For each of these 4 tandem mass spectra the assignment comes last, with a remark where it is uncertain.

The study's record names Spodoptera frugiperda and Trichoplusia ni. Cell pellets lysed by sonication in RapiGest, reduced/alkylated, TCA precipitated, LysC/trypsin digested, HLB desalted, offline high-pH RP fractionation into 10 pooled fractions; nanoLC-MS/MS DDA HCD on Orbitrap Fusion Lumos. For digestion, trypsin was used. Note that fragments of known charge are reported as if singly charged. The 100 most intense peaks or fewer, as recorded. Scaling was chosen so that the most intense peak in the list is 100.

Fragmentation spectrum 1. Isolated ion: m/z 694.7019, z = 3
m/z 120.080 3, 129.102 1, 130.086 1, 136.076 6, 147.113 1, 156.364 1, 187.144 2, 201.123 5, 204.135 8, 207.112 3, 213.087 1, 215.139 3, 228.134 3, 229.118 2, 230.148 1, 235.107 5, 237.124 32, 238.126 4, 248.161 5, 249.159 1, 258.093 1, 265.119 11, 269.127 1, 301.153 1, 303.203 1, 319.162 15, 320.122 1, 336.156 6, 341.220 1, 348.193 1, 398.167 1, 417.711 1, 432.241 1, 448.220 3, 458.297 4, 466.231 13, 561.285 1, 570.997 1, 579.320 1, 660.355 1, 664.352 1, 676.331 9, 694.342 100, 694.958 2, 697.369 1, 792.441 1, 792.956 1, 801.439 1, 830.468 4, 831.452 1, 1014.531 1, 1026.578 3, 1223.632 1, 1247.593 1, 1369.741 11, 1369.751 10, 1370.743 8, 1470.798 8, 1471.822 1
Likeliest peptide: TYAYLTPDLW[Oxidation]RDIPLTK
Probability correct: 65%
Alternatives: TYAYLTP[Oxidation]DLWRDIPLTK 10%
Localization is not certain.
What each peak is (first sequence): 129.102 [y1-H2O], 130.086 [y1-NH3], 136.076 [Y immonium], 147.113 [y1], 187.144 [internal LT-CO], 201.123 [internal DL-CO], 207.112 [internal YA-CO], 213.087 [internal PD], 215.139 [internal LT], 229.118 [internal DL], 230.148 [y2-H2O], 235.107 [internal YA], 237.124 [a2], 238.126 [a2 iso1], 248.161 [y2], 265.119 [b2], 336.156 [b3], 348.193 [internal AYL], 458.297 [y4], 792.441 [y13++], 1026.578 [y8-H2O], 1369.751 [y11], 1470.798 [y12]

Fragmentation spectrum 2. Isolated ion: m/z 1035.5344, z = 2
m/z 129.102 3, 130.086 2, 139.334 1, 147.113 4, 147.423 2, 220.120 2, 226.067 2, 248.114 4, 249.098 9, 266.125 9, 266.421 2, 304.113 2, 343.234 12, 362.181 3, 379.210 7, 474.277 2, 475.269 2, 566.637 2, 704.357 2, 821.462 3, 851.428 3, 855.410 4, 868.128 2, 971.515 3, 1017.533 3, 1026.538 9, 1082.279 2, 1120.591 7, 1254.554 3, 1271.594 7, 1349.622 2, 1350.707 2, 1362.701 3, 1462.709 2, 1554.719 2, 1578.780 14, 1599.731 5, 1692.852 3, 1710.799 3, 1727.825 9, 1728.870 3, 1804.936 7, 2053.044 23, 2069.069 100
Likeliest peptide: QHLLSEELPSDWAAKPVK plus a sodium ion in place of a proton (+21.982 Da), site not determined
Probability correct: 90%
What each peak is: 129.102 [y1-H2O], 130.086 [y1-NH3], 147.113 [y1], 248.114 [b2-H2O], 249.098 [b2-NH3], 266.125 [b2], 343.234 [y3], 362.181 [b3-NH3], 379.210 [b3], 474.277 [b4-H2O], 475.269 [b4-NH3], 855.410 [b15-H2O++], 971.515 [y17++], 1026.538 [precursor-H2O++], 1120.591 [y10], 1254.554 [b11-NH3], 1271.594 [b11], 1362.701 [y12], 1578.780 [y14], 1599.731 [b14], 1710.799 [b15-NH3], 1727.825 [b15], 1804.936 [y16]

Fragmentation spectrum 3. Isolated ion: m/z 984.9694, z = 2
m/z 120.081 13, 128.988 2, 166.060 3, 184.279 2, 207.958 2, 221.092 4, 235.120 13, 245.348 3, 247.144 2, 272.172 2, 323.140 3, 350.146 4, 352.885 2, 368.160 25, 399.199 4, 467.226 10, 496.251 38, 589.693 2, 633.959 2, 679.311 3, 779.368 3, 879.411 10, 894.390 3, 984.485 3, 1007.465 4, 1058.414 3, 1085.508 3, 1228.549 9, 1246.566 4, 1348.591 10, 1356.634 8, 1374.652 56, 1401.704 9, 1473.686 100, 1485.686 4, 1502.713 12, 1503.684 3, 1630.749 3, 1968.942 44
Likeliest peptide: GYFVQPTIIETSDPHDK with a sodium ion in place of a proton (+21.982 Da) (unlocalised)
Probability correct: 40%
What each peak is: 120.081 [F immonium], 221.092 [b2], 235.120 [internal PH], 247.144 [internal FV], 350.146 [b3-H2O], 368.160 [b3], 399.199 [y3], 467.226 [b4], 496.251 [y4], 679.311 [y12-NH3++], 1356.634 [y12-H2O], 1374.652 [y12], 1473.686 [b13], 1485.686 [y13-NH3], 1502.713 [y13], 1968.942 [precursor]

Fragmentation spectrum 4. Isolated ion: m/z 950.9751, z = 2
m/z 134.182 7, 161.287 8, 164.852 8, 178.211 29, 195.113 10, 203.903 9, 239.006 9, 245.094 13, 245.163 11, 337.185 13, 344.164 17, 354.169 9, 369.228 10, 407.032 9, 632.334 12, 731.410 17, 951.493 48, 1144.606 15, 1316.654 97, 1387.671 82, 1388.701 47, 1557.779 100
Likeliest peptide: M[Oxidation]PVGIAGDENAVVTGELGR
Probability correct: 80%
Alternatives: MP[Oxidation]VGIAGDENAVVTGELGR 5%
Localization is not certain.
What each peak is (first sequence): 245.094 [b2], 337.185 [b4-CH4SO], 344.164 [b3], 632.334 [y6], 731.410 [y7], 1144.606 [y11], 1316.654 [y13], 1387.671 [y14], 1557.779 [y16]